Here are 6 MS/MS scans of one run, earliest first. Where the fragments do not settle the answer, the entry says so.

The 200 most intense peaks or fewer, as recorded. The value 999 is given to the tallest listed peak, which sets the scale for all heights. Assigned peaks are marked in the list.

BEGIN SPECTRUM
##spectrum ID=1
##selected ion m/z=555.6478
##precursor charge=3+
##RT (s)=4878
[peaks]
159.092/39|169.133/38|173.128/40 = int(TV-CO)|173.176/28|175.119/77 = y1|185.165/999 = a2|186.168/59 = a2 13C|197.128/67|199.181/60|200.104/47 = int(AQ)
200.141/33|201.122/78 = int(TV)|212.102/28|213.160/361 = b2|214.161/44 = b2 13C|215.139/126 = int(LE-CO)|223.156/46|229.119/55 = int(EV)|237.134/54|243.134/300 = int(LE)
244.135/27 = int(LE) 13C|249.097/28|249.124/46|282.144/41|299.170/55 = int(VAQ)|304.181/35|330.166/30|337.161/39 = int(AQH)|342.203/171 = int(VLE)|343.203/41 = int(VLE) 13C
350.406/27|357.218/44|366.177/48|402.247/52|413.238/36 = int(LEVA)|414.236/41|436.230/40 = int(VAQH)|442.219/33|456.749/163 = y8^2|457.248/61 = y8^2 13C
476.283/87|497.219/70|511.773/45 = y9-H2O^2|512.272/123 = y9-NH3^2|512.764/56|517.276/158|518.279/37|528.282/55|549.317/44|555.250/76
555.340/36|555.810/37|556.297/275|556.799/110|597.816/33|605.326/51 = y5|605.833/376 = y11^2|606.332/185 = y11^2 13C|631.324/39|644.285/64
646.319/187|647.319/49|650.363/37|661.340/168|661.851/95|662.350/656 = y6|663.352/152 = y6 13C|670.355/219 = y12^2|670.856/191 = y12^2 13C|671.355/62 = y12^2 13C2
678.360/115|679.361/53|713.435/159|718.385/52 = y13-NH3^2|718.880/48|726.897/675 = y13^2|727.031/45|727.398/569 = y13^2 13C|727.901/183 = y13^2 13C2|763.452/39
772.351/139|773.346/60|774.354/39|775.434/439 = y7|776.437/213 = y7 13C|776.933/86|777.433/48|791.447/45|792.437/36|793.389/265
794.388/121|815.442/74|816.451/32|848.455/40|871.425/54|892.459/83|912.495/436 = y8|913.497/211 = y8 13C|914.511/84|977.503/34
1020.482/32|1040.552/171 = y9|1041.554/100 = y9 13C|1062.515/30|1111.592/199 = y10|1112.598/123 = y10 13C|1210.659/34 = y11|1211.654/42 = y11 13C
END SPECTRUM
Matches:
* LVLEVAQHLGE[+14.0157]STVR - low, 40%
* LVLEVAQHLGESTVR[+14.0157] - very low, 35%
Localization is not certain.

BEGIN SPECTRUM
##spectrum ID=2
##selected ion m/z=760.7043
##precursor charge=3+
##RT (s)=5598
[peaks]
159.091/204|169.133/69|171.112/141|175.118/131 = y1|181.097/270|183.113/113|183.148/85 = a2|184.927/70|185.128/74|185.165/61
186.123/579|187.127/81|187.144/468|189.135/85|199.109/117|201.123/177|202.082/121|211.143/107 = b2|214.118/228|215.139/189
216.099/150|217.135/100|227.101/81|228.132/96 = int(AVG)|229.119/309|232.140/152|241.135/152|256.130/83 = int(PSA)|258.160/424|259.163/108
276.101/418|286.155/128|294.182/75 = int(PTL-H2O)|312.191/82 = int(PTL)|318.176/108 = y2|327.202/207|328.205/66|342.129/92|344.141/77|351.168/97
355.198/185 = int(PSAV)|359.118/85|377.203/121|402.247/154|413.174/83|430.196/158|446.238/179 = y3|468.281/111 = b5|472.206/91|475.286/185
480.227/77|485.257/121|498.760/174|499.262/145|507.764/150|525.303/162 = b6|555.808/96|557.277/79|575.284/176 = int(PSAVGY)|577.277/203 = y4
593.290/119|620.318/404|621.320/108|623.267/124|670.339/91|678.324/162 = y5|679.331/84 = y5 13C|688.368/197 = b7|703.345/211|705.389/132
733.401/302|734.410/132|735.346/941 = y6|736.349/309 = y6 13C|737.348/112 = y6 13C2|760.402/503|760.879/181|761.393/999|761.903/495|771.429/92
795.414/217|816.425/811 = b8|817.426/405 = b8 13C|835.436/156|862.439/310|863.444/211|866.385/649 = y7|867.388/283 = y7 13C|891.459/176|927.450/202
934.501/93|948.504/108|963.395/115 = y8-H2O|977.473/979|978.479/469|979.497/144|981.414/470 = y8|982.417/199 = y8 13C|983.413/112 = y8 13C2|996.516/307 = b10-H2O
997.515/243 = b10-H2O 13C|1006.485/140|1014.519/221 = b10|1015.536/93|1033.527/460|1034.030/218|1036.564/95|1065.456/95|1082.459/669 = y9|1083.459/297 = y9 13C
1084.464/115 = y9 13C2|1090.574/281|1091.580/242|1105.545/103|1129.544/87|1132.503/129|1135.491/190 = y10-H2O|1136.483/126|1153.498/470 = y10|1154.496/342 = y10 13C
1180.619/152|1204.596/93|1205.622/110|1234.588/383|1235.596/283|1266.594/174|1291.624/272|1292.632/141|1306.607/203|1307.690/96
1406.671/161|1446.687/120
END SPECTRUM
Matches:
* IPSAVGYQPTLATDMGTMQE[+14.0157]R - medium, 75%
* IPSAVGYQPTLATDMGTMQER[+14.0157] - very low, 15%
Localization is not certain.
Protein's organism: Homo sapiens

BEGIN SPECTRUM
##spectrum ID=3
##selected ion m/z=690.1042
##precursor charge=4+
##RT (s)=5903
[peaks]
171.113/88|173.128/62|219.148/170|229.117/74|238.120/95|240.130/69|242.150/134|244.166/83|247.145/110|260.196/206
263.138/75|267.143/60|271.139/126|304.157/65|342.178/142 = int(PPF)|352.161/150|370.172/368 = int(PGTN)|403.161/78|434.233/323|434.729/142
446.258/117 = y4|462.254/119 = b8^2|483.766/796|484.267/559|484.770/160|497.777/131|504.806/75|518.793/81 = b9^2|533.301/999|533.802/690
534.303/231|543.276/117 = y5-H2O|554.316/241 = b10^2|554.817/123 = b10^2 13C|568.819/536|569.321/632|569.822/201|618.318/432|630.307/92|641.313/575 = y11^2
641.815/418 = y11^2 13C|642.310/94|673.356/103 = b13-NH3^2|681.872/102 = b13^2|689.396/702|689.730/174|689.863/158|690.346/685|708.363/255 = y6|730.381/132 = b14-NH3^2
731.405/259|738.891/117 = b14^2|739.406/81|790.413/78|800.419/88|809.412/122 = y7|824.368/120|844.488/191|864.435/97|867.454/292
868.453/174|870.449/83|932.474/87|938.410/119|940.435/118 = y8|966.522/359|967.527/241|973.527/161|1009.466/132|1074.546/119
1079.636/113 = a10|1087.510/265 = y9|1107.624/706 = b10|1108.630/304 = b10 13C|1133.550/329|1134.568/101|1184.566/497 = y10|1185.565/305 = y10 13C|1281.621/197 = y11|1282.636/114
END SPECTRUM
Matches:
* RKPADLQNLAPGTNPPFMTFDGE[+14.0157]VK - very low, 15%
* RKPADLQNLAPGTNPPFMTFDGEVK[+14.0157] - very low, 10%
Localization is not certain.

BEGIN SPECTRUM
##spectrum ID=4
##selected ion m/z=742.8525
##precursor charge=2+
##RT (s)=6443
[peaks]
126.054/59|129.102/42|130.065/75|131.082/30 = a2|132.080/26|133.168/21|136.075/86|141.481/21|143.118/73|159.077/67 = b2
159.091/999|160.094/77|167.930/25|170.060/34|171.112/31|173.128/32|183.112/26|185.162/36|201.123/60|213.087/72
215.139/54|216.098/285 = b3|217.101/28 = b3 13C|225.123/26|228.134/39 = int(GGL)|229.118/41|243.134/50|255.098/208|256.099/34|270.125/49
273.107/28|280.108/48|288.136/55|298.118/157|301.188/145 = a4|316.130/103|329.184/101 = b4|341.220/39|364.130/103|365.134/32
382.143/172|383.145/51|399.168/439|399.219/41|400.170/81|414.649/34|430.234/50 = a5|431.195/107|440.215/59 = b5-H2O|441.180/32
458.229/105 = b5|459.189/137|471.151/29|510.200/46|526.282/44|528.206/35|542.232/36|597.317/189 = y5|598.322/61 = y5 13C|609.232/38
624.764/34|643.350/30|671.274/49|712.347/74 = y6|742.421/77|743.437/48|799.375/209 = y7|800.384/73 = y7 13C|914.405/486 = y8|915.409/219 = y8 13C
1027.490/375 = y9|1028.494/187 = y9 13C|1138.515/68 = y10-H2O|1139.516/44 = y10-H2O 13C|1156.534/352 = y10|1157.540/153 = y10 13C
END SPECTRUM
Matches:
* TGGLEIDSDFGGFR[+14.0157] - medium, 80%

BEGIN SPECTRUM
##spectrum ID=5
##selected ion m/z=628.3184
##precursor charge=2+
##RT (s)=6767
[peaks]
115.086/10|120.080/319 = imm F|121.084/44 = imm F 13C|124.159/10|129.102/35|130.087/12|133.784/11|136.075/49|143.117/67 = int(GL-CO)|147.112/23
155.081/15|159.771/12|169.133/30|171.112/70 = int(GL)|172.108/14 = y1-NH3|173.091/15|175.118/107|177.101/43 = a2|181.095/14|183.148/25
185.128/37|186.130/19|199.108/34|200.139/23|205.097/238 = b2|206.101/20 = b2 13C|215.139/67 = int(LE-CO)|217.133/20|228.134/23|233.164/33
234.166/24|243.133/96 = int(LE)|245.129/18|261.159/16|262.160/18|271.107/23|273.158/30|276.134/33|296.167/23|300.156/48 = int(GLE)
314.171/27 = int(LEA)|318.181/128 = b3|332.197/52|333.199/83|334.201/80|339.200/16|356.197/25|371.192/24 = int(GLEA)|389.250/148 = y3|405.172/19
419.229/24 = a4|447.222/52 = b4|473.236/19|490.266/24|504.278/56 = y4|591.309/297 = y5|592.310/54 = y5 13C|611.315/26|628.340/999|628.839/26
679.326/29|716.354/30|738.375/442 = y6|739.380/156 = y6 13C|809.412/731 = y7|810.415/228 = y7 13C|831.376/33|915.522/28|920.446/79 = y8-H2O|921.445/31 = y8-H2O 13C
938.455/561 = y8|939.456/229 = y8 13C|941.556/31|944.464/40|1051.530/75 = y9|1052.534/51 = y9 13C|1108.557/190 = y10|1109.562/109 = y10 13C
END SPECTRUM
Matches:
* FGLEAFSDSLR[+14.0157] - low, 50%
* FGLEAFSD[+14.0157]SLR - very low, 15%
Localization is not certain.

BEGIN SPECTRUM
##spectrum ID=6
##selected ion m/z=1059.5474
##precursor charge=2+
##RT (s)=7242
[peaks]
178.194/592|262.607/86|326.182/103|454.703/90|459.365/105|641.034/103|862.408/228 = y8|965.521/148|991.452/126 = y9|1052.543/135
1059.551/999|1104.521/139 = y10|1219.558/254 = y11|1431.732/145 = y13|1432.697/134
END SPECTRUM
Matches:
* YVPRAVLVDLEPGTMDSVR at M+1 - fairly high, 85%
Share of listed intensity explained: 26%

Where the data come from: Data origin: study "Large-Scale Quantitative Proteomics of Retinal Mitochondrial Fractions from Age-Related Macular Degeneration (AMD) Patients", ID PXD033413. Sample origin: Homo sapiens. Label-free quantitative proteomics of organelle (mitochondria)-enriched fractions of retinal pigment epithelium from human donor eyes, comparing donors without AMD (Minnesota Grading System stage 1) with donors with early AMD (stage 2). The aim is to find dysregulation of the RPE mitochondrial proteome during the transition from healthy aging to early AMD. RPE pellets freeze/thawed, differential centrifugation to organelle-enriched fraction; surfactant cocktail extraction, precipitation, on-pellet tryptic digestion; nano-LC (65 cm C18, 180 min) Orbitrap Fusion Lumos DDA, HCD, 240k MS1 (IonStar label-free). Sample conditions: material: retinal pigment epithelium, organelle-enriched fraction; clinical group: no AMD (Minnesota Grading System stage 1). The digestion used trypsin. Acquisition instrument: Orbitrap Fusion Lumos.